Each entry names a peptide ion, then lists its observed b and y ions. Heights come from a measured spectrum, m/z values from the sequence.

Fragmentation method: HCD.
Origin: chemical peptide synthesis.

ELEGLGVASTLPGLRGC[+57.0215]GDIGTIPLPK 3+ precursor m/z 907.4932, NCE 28
147.113 29 y1
243.134 158 b2
244.166 253 y2
372.177 46 b3
429.198 119 b4
454.302 263 y4
542.282 111 b5
599.304 86 b6
692.374 60 y13²⁺
698.372 91 b7
769.409 57 b8
825.953 554 y16²⁺
838.540 58 y8
882.495 156 y17²⁺
933.019 224 y18²⁺
957.489 66 b10
976.535 516 y19²⁺
1012.054 887 y20²⁺
1061.588 254 y21²⁺
1090.099 999 y22²⁺
1146.641 105 y23²⁺
1175.152 205 y24²⁺
1227.640 50 y12
1239.673 154 y25²⁺

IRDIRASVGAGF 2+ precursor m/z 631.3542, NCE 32
166.086 945 y1
223.108 636 y2
270.192 171 b2
363.224 89 b6²⁺
385.219 874 b3
406.741 165 b7²⁺
484.785 94 b9²⁺
520.304 254 b10²⁺
548.815 389 b11²⁺
574.812 191 y11²⁺
877.489 999 y9
992.516 656 y10

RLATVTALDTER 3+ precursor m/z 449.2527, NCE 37
175.119 556 y1
270.192 43 b2
304.162 90 y2
321.700 18 b6²⁺
341.230 144 b3
405.209 917 y3
442.277 888 b4
520.236 999 y4
541.346 468 b5
633.320 641 y5
642.393 273 b6
704.357 429 y6
713.430 283 b7
805.405 222 y7

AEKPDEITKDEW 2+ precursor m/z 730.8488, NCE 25
201.087 63 b2
205.097 98 y1
329.182 85 b3
334.140 25 y2
426.235 19 b4
449.167 21 y3
541.262 56 b5
564.283 90 b10²⁺
566.761 50 y9²⁺
577.262 82 y4
628.804 386 b11²⁺
630.809 546 y10²⁺
670.304 30 b6
678.309 137 y5
695.330 29 y11²⁺
783.388 73 b7
791.393 46 y6
884.436 42 b8
920.436 81 y7
1012.531 66 b9
1035.463 33 y8
1127.558 86 b10
1132.516 999 y9
1256.600 72 b11
1260.611 26 y10

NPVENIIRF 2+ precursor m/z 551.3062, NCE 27
166.086 113 y1
212.103 183 b2
311.171 271 b3
322.187 282 y2
435.271 311 y3
440.214 86 b4
445.758 34 y7²⁺
468.767 155 b8²⁺
494.285 839 y8²⁺
548.355 188 y4
554.257 32 b5
662.398 455 y5
667.341 41 b6
780.425 14 b7
791.441 999 y6
890.509 378 y7
987.562 40 y8

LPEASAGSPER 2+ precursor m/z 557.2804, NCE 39
175.119 508 y1
211.144 231 b2
340.187 107 b3
401.214 130 y3
411.224 57 b4
488.246 120 y4
500.738 265 y10²⁺
545.268 426 y5
616.305 330 y6
703.337 675 y7
774.374 999 y8
903.417 715 y9
1000.469 228 y10

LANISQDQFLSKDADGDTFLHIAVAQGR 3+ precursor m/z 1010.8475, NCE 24
175.119 153 y1
185.128 113 b2
299.171 488 b3
412.255 158 b4
426.246 289 y8²⁺
431.236 282 y4
482.788 160 y9²⁺
530.305 131 y5
601.342 546 y6
606.846 426 y11²⁺
692.870 626 y13²⁺
714.426 380 y7
742.373 114 b7
785.902 259 y15²⁺
843.416 186 y16²⁺
851.485 460 y8
907.463 203 y17²⁺
950.979 406 y18²⁺
964.569 139 y9
1007.521 205 y19²⁺
1081.055 165 y20²⁺
1145.085 245 y21²⁺
1159.058 999 b21²⁺
1202.598 204 y22²⁺
1215.600 306 b22²⁺
1266.628 170 y23²⁺
1310.144 522 y24²⁺